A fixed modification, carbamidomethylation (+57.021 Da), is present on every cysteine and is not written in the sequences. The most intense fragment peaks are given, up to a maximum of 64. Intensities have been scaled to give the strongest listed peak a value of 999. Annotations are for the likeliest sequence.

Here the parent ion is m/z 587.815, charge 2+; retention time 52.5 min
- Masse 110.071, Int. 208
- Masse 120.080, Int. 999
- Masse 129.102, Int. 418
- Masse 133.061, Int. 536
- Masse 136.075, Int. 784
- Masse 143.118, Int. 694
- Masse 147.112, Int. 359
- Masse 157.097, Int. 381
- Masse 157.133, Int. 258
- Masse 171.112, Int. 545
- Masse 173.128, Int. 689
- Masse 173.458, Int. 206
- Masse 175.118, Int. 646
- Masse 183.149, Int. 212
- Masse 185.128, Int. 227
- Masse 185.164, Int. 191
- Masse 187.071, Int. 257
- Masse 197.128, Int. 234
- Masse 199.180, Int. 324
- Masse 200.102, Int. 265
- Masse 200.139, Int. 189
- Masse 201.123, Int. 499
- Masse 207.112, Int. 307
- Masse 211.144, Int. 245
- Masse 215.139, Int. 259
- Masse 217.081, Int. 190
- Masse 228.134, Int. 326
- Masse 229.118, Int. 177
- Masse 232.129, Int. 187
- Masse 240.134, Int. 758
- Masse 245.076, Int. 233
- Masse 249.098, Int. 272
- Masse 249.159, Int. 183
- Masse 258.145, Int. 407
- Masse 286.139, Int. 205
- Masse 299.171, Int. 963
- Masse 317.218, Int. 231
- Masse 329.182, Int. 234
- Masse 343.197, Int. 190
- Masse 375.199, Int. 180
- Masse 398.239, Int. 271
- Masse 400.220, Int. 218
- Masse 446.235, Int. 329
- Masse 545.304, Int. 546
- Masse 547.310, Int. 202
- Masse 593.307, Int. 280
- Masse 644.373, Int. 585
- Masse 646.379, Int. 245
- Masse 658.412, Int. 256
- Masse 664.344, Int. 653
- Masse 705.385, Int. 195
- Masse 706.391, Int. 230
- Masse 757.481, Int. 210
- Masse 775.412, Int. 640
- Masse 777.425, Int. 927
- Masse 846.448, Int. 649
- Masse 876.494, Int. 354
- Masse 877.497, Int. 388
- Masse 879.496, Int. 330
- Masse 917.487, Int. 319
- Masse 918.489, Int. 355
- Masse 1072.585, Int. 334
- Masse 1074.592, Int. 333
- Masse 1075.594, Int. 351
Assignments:
b_3-H2O	240.134
y_8	846.448
y_1	175.118
y_7	775.412
y_6	644.373
y_5	545.304
b_3	258.145
y_9 M+1	918.489
y_4	446.235
y_9	917.487
b_4	329.182
b_5	400.220
internal-SLAA	343.197
y_3	375.199
Proposed peptide: GSLAAMVVAAER
Posterior probability: 0.99
Alternatives: none found
PTMs: none
Calculated mass: 1173.6176 Da
Cleavages seen: 8 of 11
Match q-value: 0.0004
Probable co-eluting peptide: VGEEVEIVGIK [z=2] - y_1 147.112, b_2 157.097, b_3 286.139, y_3 317.218, y_6 658.412, y_7 757.481, y_10 1072.585

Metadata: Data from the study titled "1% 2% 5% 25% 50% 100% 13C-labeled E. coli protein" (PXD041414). Sample organism: Escherichia coli. Escherichia coli was grown in M9 medium with glucose at several 13C atom abundances (natural abundance up to 99%) to provide partially labelled proteomes for developing and testing Aerith, a software tool that simulates and visualises isotopic envelopes of labelled peptides and metabolites. A few 50% runs were re-acquired with different precursor isolation windows. Sample conditions: material: cells; medium: M9 minimal medium with glucose; extract: TCA-acetone protein extract, FASP tryptic digest; treatment: 13C-glucose labelling; dose: 5% 13C atom abundance. The digest was prepared with trypsin. The spectra come from Orbitrap Fusion, and fragmentation was by HCD.